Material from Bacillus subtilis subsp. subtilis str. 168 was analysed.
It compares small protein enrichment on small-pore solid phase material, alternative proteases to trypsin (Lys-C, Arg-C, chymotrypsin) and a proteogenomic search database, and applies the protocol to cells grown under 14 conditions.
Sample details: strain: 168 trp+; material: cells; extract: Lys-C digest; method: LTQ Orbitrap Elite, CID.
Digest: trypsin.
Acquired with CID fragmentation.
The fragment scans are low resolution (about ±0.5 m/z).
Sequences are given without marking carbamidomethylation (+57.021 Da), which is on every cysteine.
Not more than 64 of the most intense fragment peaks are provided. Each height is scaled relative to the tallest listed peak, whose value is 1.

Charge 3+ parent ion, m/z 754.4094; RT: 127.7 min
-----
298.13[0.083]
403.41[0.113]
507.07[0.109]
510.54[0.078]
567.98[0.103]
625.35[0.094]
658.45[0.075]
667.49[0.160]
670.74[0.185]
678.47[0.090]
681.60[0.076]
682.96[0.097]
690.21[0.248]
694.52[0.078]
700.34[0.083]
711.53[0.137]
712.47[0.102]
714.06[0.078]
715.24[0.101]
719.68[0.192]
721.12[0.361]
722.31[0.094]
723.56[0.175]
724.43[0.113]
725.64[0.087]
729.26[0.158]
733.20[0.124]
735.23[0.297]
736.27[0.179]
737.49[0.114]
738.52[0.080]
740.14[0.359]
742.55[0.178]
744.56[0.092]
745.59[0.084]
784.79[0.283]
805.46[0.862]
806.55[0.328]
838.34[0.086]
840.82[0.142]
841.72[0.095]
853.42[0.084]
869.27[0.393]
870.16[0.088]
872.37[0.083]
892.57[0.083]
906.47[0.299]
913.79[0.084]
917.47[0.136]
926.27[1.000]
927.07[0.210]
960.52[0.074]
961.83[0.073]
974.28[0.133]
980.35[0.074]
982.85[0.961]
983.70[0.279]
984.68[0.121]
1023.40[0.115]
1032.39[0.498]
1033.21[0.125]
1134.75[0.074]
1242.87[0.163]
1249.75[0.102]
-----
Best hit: TPVINGALFVDDLTPYIERK, probability 99%
Modifications: none; Calculated mass: 2260.2103 Da; Share of listed intensity explained: 50%; Cleavages seen: 12 of 19; Source protein: Mannitol-1-phosphate 5-dehydrogenase (mtlD, P42957); Residues: 190-209; Neutral mass: 2260.206 Da; Order taken from the database: A7-V10, P15-E18, R19-K20
Fragment annotation:
298.13  b3
403.41  y6²⁺
507.07  b10²⁺
510.54  y8²⁺
567.98  y9²⁺
625.35  y10²⁺ or a7
678.47  b13²⁺
721.12  y19³⁺
729.26  b14²⁺
805.46  y6
806.55  y6 M+1
840.82  y14²⁺
869.27  y15²⁺
906.47  y7
926.27  y16²⁺
980.35  b18²⁺
982.85  y17²⁺
1032.39  y18²⁺
1134.75  y9
1249.75  y10